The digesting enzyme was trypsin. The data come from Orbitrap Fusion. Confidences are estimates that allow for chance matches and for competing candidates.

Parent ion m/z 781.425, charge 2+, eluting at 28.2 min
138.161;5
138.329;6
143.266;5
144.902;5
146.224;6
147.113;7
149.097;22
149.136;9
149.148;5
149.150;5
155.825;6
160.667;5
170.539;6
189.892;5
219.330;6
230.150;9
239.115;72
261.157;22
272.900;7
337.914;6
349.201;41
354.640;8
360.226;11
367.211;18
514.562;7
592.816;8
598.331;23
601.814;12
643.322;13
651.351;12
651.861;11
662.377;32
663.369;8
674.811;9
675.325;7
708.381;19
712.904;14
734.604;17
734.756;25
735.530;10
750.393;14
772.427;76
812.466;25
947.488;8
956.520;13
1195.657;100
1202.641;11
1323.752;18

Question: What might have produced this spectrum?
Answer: HTKPAAGSPQGGIVNK
Estimated confidence: very strong
Also possible: none

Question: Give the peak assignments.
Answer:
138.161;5 n/a
138.329;6 n/a
143.266;5 n/a
144.902;5 n/a
146.224;6 n/a
147.113;7 y1+
149.097;22 n/a
149.136;9 n/a
149.148;5 n/a
149.150;5 n/a
155.825;6 n/a
160.667;5 n/a
170.539;6 n/a
189.892;5 n/a
219.330;6 n/a
230.150;9 internal TK
239.115;72 b2+
261.157;22 y2+
272.900;7 n/a
337.914;6 n/a
349.201;41 b3-H2O+
354.640;8 n/a
360.226;11 y3+
367.211;18 b3+
514.562;7 n/a
592.816;8 b13-H2O++
598.331;23 y13++
601.814;12 b13++
643.322;13 n/a
651.351;12 b14++
651.861;11 n/a
662.377;32 y14++
663.369;8 b7+
674.811;9 n/a
675.325;7 n/a
708.381;19 b15++
712.904;14 y15++
734.604;17 n/a
734.756;25 n/a
735.530;10 n/a
750.393;14 b8+
772.427;76 precursor-H2O++
812.466;25 y8+
947.488;8 n/a
956.520;13 y10+
1195.657;100 y13+
1202.641;11 b13+
1323.752;18 y14+

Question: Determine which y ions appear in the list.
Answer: y1, y2, y3, y8, y10, y13, y14 and y15.

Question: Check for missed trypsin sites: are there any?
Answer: No, none.

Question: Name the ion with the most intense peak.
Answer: m/z 1195.657, ion y13+, the last 13 residues (PAAGSPQGGIVNK), charge 1+.

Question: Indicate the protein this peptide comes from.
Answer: Large ribosomal subunit protein uL24 (rplX, C0CVH5, [Clostridium] asparagiforme), residues 45 to 60.